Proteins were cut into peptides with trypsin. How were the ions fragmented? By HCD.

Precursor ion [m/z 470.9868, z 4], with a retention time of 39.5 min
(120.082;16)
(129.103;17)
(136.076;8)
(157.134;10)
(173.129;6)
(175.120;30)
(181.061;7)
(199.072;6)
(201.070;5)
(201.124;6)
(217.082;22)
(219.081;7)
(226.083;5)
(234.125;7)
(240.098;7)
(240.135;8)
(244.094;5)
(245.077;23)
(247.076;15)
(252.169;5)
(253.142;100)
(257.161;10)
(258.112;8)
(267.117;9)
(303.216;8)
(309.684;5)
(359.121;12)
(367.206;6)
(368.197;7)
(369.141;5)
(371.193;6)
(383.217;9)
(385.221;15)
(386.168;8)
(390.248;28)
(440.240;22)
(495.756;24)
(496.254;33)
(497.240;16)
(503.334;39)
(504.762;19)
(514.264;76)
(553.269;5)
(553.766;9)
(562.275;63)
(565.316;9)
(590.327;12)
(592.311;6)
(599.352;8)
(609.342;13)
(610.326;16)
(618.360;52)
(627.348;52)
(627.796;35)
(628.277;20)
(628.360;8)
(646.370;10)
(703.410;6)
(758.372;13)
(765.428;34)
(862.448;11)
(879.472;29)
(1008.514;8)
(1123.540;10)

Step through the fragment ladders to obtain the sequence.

In neutral form, the 4+ precursor at m/z 470.9868 has a mass of 1879.918 Da.

y series (read from the C-terminus; start 19.018, water plus a proton):
y1 175.120: +156.102 = R
y2 303.216: +128.096 = K
y3 390.248: +87.032 = S
y4 503.334: +113.086 = L/I
y5 618.360: +115.026 = D
y6 765.428: +147.068 = F
y7 879.472: +114.044 = N
y8 1008.514: +129.042 = E
y9 1123.540: +115.026 = D
Mass difference, last y ion to MH+: 757.39 = a stretch of undetermined residues

b ions read from the N-terminal end; the starting point is a proton (1.007):
b2 257.161: +256.154 = maybe K + Q; order not shown
b3 385.221: +128.060 = Q
b4 514.264: +129.043 = E
b5 627.348: +113.084 = L/I

Between the cleavages of b 627.348 and y 1123.540, by the precursor mass: 131.04 = M

The steps fix {256.154}QELMDENFDLSKR, where a mass stands for residues that they leave open. Mass does not tell L from I, so L stands for either.

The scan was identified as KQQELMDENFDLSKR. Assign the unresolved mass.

KQ accounts for the 256.154 gap (calc. 256.154).
The whole peptide comes to 1879.910 Da, against 1879.918 measured.

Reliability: confident
Annotation: {"514.264": "b4", "562.275": "y9(2+)", "618.360": "y5", "627.348": "b5", "503.334": "y4", "627.796": "y10(2+)", "765.428": "y6", "496.254": "b4-18", "175.120": "y1", "879.472": "y7", "390.248": "y3", "495.756": "y8-18(2+)", "245.077": "internal-DE", "217.082": "internal-DE-28", "440.240": "y7(2+)", "504.762": "y8(2+)", "120.082": "F immonium", "497.240": "b4-17", "610.326": "b5-17", "247.076": "internal-MD", "385.221": "b3", "609.342": "b5-18", "359.121": "internal-DEN", "862.448": "y7-17", "1123.540": "y9", "257.161": "b2", "553.766": "y9-17(2+)", "383.217": "y6(2+)", "599.352": "a5", "240.135": "b2-17", "1008.514": "y8", "258.112": "internal-QE", "303.216": "y2", "386.168": "internal-QQE", "240.098": "internal-QE-18", "219.081": "internal-MD-28", "368.197": "b3-17", "201.124": "internal-LS", "371.193": "internal-QEL", "367.206": "b3-18", "173.129": "internal-LS-28", "309.684": "y5(2+)", "226.083": "internal-EN-18", "252.169": "y4(2+)", "553.269": "y9-18(2+)", "244.094": "internal-EN"}